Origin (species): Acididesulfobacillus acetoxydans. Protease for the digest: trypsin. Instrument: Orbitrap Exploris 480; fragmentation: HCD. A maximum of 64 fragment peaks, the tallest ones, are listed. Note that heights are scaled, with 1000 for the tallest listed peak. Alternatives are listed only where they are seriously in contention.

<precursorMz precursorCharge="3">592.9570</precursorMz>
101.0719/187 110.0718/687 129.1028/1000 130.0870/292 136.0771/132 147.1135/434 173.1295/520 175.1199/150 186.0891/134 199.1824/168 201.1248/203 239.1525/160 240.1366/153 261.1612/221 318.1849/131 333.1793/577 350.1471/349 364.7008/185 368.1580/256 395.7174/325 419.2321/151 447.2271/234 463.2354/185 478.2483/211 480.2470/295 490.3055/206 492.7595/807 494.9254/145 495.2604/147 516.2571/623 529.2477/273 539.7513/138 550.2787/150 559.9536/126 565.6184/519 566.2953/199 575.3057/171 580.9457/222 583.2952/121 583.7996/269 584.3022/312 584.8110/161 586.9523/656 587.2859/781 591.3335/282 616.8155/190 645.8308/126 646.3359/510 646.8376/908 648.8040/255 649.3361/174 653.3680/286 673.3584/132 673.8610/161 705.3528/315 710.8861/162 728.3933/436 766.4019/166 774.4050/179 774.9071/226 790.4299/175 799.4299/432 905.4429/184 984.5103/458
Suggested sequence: ETHLMM[Oxidation]LDHYSQKK [moderate] or ETHLM[Oxidation]MLDHYSQKK [very low]
Protein: Aldehyde dehydrogenase B (DEACI_0771, A0A8S0WW96)
Species: Acididesulfobacillus acetoxydans
Ion assignments, taking the likeliest candidate:
101.0719/187[Q immonium] 110.0718/687[H immonium] 129.1028/1000[y1-H2O] 130.0870/292[y1-NH3] 136.0771/132[Y immonium] 147.1135/434[y1] 173.1295/520[?] 175.1199/150[?] 186.0891/134[?] 199.1824/168[?] 201.1248/203[?] 239.1525/160[?] 240.1366/153[?] 261.1612/221[?] 318.1849/131[y5-H2O++] 333.1793/577[?] 350.1471/349[b3-H2O] 364.7008/185[?] 368.1580/256[b3] 395.7174/325[y6++] 419.2321/151[?] 447.2271/234[?] 463.2354/185[b4-H2O] 478.2483/211[?] 480.2470/295[?] 490.3055/206[y4] 492.7595/807[?] 494.9254/145[?] 495.2604/147[?] 516.2571/623[y12+++] 529.2477/273[internal-LDHY] 539.7513/138[?] 550.2787/150[?] 559.9536/126[?] 565.6184/519[?] 566.2953/199[?] 575.3057/171[?] 580.9457/222[?] 583.2952/121[y9++] 583.7996/269[?] 584.3022/312[?] 584.8110/161[?] 586.9523/656[precursor-H2O+++] 587.2859/781[precursor-NH3+++] 591.3335/282[?] 616.8155/190[y10-CH4SO++] 645.8308/126[?] 646.3359/510[?] 646.8376/908[?] 648.8040/255[y10++] 649.3361/174[?] 653.3680/286[y5] 673.3584/132[y11-CH4SO++] 673.8610/161[y11-CH4SO++ iso1] 705.3528/315[y11++] 710.8861/162[?] 728.3933/436[?] 766.4019/166[?] 774.4050/179[?] 774.9071/226[?] 790.4299/175[y6] 799.4299/432[?] 905.4429/184[y7] 984.5103/458[?]
Looks chimeric with: SIGQAHLTMAR (2+, m/z 592.82): 175.1199 -> y1, 201.1248 -> b2, 478.2483 -> y4, 591.3335 -> y5, 728.3933 -> y6, 799.4299 -> y7, 984.5103 -> y9